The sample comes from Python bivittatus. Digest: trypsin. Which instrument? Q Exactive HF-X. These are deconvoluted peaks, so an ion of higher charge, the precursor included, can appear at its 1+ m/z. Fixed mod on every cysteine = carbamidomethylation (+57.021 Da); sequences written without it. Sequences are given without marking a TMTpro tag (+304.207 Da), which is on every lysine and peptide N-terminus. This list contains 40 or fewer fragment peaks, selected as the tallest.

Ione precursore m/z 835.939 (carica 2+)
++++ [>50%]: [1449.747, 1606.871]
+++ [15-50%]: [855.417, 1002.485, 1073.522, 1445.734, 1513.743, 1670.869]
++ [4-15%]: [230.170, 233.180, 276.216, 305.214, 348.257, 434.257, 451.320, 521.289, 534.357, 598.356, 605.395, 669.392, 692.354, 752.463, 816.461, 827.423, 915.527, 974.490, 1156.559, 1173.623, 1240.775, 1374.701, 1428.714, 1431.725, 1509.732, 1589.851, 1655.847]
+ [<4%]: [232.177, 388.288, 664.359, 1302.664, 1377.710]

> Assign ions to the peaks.
451.320 -> y1, 598.356 -> y2, 669.392 -> y3, 816.461 -> y4, 434.257 -> b1, 521.289 -> b2, 692.354 -> b4, 855.417 -> b5, 1002.485 -> b6, 1073.522 -> b7, 534.357 -> y2-CH4SO, 605.395 -> y3-CH4SO, 752.463 -> y4-CH4SO, 915.527 -> y5-CH4SO, 1173.623 -> y8-CH4SO, 1156.559 -> b8-CH4SO, 664.359 -> a4, 974.490 -> a6, 827.423 -> prec-NH3 2+, 1670.869 -> prec, 305.214 -> cleaved tag

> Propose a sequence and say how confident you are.
ESGNYFAM(+15.99)K
Estimated probability: 0.99

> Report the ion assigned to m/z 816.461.
The peak at m/z 816.461 belongs to y4, i.e. the last 4 residues (FAMK), charge 1+.